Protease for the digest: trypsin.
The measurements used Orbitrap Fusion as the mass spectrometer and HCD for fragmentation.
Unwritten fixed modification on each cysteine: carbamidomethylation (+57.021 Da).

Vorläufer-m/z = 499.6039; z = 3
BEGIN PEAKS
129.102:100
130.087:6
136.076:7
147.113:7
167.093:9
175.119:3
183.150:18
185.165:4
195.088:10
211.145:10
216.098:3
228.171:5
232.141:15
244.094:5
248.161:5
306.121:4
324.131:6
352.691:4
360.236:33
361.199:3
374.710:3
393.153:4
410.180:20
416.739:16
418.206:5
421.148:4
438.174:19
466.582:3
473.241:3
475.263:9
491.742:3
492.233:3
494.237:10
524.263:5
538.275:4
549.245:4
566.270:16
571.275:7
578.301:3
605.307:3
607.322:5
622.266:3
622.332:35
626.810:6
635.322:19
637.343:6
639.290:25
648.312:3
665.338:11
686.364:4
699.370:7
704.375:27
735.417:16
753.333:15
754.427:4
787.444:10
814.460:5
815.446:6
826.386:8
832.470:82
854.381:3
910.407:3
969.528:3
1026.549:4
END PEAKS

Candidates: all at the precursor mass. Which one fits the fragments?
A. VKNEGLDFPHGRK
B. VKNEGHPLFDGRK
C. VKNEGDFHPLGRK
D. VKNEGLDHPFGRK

B, which is VKNEGHPLFDGRK. Matches among the b and y ions: 8 for A, 14 for B, 8 for C and 8 for D.

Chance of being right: 99%
Labelled peaks:
y1-H2O	129.10
y1-NH3	130.09
y1	147.11
internal-GH-CO	167.09
internal-GH	195.09
b2-NH3	211.15
internal-NE-CO	216.10
b2	228.17
internal-NE	244.09
internal-EGH-H2O	306.12
internal-EGH	324.13
y3	360.24
y7²⁺	416.74
internal-NEGH	438.17
y12³⁺	466.58
internal-PLFD	473.24
y4	475.26
y10²⁺	578.30
y5-NH3	605.31
y5	622.33
y11-NH3²⁺	626.81
y11²⁺	635.32
a6	637.34
b6-NH3	648.31
b6	665.34
internal-PLFDGR	686.36
y12²⁺	699.37
y6	735.42
y7-H2O	814.46
y7-NH3	815.45
y7	832.47
y8	969.53
y9	1026.55